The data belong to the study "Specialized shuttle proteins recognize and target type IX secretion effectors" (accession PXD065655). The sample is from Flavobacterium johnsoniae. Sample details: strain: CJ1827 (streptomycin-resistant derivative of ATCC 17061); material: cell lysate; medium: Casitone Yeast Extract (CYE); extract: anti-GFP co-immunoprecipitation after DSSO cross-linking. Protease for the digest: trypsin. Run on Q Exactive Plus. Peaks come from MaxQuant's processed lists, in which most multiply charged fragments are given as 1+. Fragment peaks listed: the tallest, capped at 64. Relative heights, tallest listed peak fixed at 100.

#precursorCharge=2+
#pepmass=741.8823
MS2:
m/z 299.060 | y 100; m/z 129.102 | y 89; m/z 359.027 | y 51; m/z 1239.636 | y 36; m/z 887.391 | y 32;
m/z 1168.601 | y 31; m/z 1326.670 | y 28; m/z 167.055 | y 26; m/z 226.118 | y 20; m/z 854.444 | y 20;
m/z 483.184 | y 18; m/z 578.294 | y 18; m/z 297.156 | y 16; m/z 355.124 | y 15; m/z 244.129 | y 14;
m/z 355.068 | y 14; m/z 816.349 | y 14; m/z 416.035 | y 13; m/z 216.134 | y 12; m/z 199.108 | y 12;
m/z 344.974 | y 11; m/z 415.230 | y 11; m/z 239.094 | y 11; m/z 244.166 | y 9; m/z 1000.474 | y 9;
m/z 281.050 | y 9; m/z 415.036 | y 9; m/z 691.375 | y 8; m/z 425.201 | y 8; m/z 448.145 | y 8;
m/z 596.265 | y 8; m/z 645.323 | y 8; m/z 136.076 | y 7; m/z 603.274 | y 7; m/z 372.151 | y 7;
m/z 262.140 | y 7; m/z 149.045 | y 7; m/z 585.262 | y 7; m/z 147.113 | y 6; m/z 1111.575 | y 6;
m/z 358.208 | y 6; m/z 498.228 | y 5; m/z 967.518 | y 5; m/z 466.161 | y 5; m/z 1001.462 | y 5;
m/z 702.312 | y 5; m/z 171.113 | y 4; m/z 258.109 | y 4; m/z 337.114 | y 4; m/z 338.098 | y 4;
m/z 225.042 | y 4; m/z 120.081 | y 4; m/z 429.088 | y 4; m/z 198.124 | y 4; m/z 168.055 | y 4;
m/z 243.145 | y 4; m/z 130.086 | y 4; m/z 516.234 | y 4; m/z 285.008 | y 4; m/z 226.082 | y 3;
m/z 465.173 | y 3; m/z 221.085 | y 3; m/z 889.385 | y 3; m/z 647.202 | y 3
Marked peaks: 129.10: a1, 130.09: y1-17, 136.08: immonium Y, 147.11: y1, 216.13: a2, 226.12: b2-18, 244.13: b2, 244.17: y2, 297.16: b3-18, 358.21: y3, 415.23: y4, 498.23: b6-18, 578.29: y5, 691.38: y6, 854.44: y7, 967.52: y8, 1111.58: y10, 1168.60: y11, 1239.64: y12, 1326.67: y13
ID: [Carbamidomethyl]-VSAGGSIYIYGNPK (confidence 80%); or something unlisted (confidence 20%)